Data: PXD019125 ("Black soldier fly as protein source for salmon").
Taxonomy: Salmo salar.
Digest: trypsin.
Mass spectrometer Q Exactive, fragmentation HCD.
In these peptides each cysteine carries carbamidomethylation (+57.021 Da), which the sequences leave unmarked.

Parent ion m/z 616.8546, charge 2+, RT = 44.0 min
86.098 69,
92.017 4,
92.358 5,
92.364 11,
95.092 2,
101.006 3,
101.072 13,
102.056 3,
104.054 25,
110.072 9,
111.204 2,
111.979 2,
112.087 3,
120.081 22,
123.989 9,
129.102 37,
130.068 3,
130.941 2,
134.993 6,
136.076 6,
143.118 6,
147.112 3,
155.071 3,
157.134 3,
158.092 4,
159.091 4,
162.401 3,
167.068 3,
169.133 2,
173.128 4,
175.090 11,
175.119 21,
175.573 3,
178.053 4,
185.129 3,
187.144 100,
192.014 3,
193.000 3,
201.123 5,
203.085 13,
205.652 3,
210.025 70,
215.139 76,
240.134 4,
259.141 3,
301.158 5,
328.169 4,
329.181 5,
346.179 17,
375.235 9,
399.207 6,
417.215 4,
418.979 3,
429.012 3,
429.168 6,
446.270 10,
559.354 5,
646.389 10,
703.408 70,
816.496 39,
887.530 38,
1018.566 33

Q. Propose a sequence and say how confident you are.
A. TLMALGSLAVTR - secure

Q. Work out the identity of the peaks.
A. 175.119 = y1+, 375.235 = y3+, 446.270 = y4+, 559.354 = y5+, 646.389 = y6+, 703.408 = y7+, 816.496 = y8+, 887.530 = y9+, 1018.566 = y10+, 215.139 = b2+, 346.179 = b3+, 417.215 = b4+, 158.092 = y1-NH3+, 259.141 = y2-NH3+, 328.169 = b3-H2O+, 399.207 = b4-H2O+, 187.144 = a2+, 157.134 = int(AL-CO), 173.128 = int(SL-CO), 175.090 = int(MA-CO), 185.129 = int(AL), 201.123 = int(SL), 203.085 = int(MA), 329.181 = int(ALGS), 86.098 = immonium L/I, 104.054 = immonium M, 112.087 = immonium R-NH3

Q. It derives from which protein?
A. Transgelin (TAGL, B5X7F2), residues 127 to 138.

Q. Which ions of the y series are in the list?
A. y1, y3, y4, y5, y6, y7, y8, y9 and y10.